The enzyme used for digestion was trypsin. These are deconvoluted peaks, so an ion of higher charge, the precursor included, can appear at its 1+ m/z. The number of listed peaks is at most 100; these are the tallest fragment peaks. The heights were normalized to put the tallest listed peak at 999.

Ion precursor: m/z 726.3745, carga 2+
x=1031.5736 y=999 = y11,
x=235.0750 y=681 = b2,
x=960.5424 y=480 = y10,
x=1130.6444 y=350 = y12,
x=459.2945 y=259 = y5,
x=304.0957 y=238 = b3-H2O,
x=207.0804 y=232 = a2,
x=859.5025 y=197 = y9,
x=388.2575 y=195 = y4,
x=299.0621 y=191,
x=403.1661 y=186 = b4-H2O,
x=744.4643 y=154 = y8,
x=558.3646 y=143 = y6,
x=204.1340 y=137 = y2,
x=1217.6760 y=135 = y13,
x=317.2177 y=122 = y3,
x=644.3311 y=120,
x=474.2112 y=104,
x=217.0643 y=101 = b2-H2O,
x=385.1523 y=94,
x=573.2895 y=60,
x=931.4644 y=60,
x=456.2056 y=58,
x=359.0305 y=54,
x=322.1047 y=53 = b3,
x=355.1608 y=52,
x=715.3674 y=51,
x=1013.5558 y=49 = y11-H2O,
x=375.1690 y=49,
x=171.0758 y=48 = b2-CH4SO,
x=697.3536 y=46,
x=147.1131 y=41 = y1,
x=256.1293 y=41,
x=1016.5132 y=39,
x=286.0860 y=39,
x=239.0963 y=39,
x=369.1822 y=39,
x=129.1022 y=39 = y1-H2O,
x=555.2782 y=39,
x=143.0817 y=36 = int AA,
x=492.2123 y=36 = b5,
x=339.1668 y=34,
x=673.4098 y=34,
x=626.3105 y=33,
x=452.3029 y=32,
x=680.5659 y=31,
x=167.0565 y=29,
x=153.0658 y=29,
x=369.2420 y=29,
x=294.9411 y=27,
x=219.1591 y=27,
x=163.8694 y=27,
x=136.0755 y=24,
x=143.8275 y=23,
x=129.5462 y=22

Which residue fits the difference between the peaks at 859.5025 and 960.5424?
The gap comes to 101.0399. The residue that fits is threonine (T), residue mass 101.0477.

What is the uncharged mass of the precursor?
1450.734 Da, found by subtracting 1.00728 from the m/z and multiplying the difference by 2.

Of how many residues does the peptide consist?
Number of residues: 15.

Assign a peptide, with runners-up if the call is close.
M[Oxidation]SSVATDSVVAALGK - 99%